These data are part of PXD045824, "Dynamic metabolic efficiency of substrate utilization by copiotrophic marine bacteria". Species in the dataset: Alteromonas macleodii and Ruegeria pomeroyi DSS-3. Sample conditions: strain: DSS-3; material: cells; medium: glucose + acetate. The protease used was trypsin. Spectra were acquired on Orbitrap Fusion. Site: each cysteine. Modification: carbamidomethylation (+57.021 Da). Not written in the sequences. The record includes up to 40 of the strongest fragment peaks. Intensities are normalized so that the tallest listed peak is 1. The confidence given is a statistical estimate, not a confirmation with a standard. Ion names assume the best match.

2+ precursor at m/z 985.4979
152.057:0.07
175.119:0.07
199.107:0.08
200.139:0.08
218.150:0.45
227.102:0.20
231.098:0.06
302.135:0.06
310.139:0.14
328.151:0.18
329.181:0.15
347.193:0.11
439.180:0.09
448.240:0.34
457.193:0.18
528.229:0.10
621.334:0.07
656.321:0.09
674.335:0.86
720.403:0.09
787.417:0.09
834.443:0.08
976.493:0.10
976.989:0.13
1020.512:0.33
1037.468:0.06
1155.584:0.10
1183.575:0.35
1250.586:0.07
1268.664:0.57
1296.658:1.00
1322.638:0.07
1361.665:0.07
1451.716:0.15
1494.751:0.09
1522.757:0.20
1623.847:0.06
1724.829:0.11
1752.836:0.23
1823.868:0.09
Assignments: 218.150: y2, 347.193: y3, 448.240: y4, 674.335: y6, 787.417: y7, 1250.586: y11, 621.334: b5, 720.403: b6, 834.443: b7, 1020.512: b9, 1183.575: b10, 1296.658: b11, 1522.757: b13, 1752.836: b15, 1823.868: b16, 200.139: y2-H2O, 329.181: y3-H2O, 656.321: y6-H2O, 1155.584: a10, 1268.664: a11, 1494.751: a13, 976.493: precursor-H2O++, 976.989: precursor-NH3++, 199.107: int PE-CO, 227.102: int PE, 231.098: int ET, 302.135: int TEA, 310.139: int PET-H2O, 328.151: int PET, 457.193: int PETE, 528.229: int PETEA
First choice: TRTVYVNGEYLPETEAK
Conf.: near certain, 99%
Mods: none | Formula: C87H136N22O30 | Backbone bonds with an ion: 10 of 16 | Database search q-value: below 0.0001 | Source protein: Probable branched-chain-amino-acid aminotransferase (SPO3604, Q5LMF9) | Residues: 2-18 | Protein's organism: Ruegeria pomeroyi | Neutral mass: 1968.981 Da | Order not shown by the fragments: T1-Y5, G8-E9, P12-E13